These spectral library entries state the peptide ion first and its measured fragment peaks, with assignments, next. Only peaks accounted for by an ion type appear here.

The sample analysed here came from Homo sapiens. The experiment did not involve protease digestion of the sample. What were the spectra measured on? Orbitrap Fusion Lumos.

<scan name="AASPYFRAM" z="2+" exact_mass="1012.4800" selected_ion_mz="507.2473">
<mz_array>115.087 120.081 136.076 143.081 157.097 159.076 185.092 230.113 233.128 261.123 377.196 524.264 564.292 687.327 767.352 784.380 853.400 871.412 924.438 942.447</mz_array>
<intensity_array>0.05 0.02 0.02 0.09 0.04 0.01 0.05 0.05 0.05 0.02 0.02 0.25 0.02 0.43 0.01 1.00 0.09 0.23 0.01 0.01</intensity_array>
<assignment>"a_2" "imm F" "imm Y" "b_2" "int. SP-CO" "int. AS" "int. SP" "b_3" "int. PY-CO" "int. PY" "y_3" "y_4" "int. PYFR" "y_5" "y_6-NH3" "y_6" "y_7-H2O" "y_7" "y_8-H2O" "y_8"</assignment>
</scan>
ID confidence: confident

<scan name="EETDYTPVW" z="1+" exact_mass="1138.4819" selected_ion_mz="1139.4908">
<mz_array>136.075 205.097 231.097 259.091 304.164 360.139 401.218 502.265</mz_array>
<intensity_array>0.78 0.43 0.45 0.27 0.94 0.30 1.00 0.31</intensity_array>
<assignment>"imm Y" "y_1" "a_2" "b_2" "y_2" "b_3" "y_3" "y_4"</assignment>
</scan>
ID confidence: confident

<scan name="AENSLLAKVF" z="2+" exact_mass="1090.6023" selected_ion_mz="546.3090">
<mz_array>120.081 166.086 173.092 200.139 201.086 265.154 297.154 299.207 313.223 315.129 315.165 384.150 393.249 402.160 412.290 428.250 464.286 497.237 515.245 577.370 610.317 628.329 682.337 690.453 699.363 777.477 827.460 873.523 874.503 891.529 926.525</mz_array>
<intensity_array>0.41 0.64 0.69 0.24 0.84 0.20 0.14 0.11 0.17 0.15 0.21 0.15 0.38 0.32 0.42 0.17 0.65 0.22 0.20 0.96 0.12 0.19 0.18 0.48 0.26 0.66 0.11 0.29 0.10 1.00 0.95</intensity_array>
<assignment>"imm F" "y_1" "a_2" "int. AK" "b_2" "y_2" "int. NSL-H2O" "int. AKV" "int. LAK" "b_3" "int. NSL" "b_4-H2O" "y_3" "b_4" "int. LAKV" "int. NSLL" "y_4" "b_5-H2O" "b_5" "y_5" "b_6-H2O" "b_6" "b_7-NH3" "y_6" "b_7" "y_7" "b_8" "y_8-H2O" "y_8-NH3" "y_8" "b_9"</assignment>
</scan>
ID confidence: confident

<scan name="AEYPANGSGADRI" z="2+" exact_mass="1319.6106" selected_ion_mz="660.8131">
<mz_array>136.076 141.102 169.097 173.092 201.087 283.140 288.203 364.150 470.235 531.288 618.321 675.341 789.384 860.421 940.448 957.474 1103.510 1120.536</mz_array>
<intensity_array>0.11 0.01 0.02 0.03 0.09 0.02 0.02 0.03 0.02 0.03 0.03 0.08 0.11 0.09 0.08 1.00 0.04 0.41</intensity_array>
<assignment>"imm Y" "int. PA-CO" "int. PA" "a_2" "b_2" "int. PAN" "y_2" "b_3" "y_10-H2O^2" "y_5" "y_6" "y_7" "y_8" "y_9" "y_10-NH3" "y_10" "y_11-NH3" "y_11"</assignment>
</scan>
ID confidence: confident

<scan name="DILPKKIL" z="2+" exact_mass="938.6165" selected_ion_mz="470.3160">
<mz_array>132.102 183.149 201.123 211.144 226.155 227.175 229.118 242.186 245.186 257.197 339.239 342.202 354.249 370.281 373.280 461.310 467.334 501.376 598.428 695.445 711.512 780.536 790.517 808.529 824.595 939.622</mz_array>
<intensity_array>0.07 0.01 0.68 0.01 0.14 0.01 0.53 0.01 0.03 0.02 0.04 0.05 0.14 0.02 0.11 0.01 0.30 0.06 1.00 0.11 0.74 0.14 0.04 0.16 0.06 0.88</intensity_array>
<assignment>"y_1" "int. LP-CO" "a_2" "int. LP" "int. PK" "y_2-H2O" "b_2" "int. KI" "y_2" "int. KK" "int. LPK" "b_3" "int. PKK" "int. KKI" "y_3" "p-H2O^2" "int. LPKK" "y_4" "y_5" "b_6" "y_6" "a_7" "b_7-H2O" "b_7" "y_7" "p"</assignment>
</scan>
ID confidence: confident

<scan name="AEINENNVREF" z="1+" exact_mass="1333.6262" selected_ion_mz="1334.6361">
<mz_array>201.087 226.082 228.134 229.093 244.092 277.117 314.170 328.161 340.124 357.176 358.135 428.213 451.229 472.177 540.231 550.297 557.257 647.314 654.272 664.340 671.298 761.356 768.318 778.382 785.340 867.388 884.408 907.427 1004.436 1012.512 1021.465 1023.484 1040.507 1117.521 1134.551 1141.558 1169.550 1316.618 1317.606</mz_array>
<intensity_array>0.18 0.07 0.11 0.15 0.22 0.08 0.11 0.10 0.07 0.10 0.16 0.12 0.23 0.12 0.07 0.28 0.20 0.22 0.07 0.20 0.06 0.29 0.20 0.84 0.19 0.11 0.17 0.12 0.22 0.12 0.09 0.08 0.44 0.08 1.00 0.55 0.28 0.26 0.77</intensity_array>
<assignment>"b_2" "int. NE-H2O" "int. IN" "int. NN" "int. NE" "y_2-H2O" "b_3" "int. NNV" "int. NEN-H2O" "int. EIN" "int. NEN" "b_4" "y_3" "int. NENN" "b_5-NH3" "y_4" "b_5" "y_5-NH3" "b_6-NH3" "y_5" "b_6" "y_6-NH3" "b_7-NH3" "y_6" "b_7" "b_8-NH3" "b_8" "y_7" "y_8-NH3" "a_9" "y_8" "b_9-NH3" "b_9" "y_9-NH3" "y_9" "a_10" "b_10" "p-H2O" "p-NH3"</assignment>
</scan>
ID confidence: confident